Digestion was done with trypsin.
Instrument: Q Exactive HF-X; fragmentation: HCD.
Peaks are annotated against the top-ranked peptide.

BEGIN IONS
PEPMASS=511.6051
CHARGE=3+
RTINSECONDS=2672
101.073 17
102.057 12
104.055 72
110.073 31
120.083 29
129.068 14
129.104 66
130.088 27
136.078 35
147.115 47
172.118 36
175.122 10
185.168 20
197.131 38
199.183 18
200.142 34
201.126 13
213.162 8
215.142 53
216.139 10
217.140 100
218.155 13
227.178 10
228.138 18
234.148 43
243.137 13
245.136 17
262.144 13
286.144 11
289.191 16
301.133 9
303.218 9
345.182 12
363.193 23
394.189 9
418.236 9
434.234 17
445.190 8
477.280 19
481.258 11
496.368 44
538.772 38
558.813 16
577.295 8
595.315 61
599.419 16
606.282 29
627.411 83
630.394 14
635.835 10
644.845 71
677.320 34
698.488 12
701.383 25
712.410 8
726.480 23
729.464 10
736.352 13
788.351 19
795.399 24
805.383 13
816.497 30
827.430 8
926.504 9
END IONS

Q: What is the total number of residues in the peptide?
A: The peptide is 14 residues long.

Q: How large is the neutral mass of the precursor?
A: 1531.793 Da = 3 × (m/z − 1.00728).

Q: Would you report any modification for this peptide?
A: No.

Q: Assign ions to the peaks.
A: y1 = 147.115 | y2 = 218.155 | y3 = 289.191 | y4 = 418.236 | y6 = 630.394 | y7 = 729.464 | y8 = 816.497 | y9^2 = 477.280 | y10^2 = 558.813 | y12^2 = 644.845 | y13^2 = 701.383 | b2 = 245.136 | y1-H2O = 129.104 | y1-NH3 = 130.088 | y2-H2O = 200.142 | y2-NH3 = 201.126 | y12-H2O^2 = 635.835 | a2 = 217.140 | internal-LGD = 286.144 | imm(E) = 102.057 | imm(M) = 104.055 | imm(H) = 110.073 | imm(Y) = 136.078

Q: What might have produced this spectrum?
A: MLGDYHSVVIEAAK
Match confidence: near certain, 99%
Likely also present: RILLMVQAGDATDK (3+), giving y2 = 262.144 | y3 = 363.193 | y4 = 434.234 | b4 = 496.368 | y6 = 606.282 | b5 = 627.411 | y7 = 677.320 | b6 = 726.480 | y8 = 805.383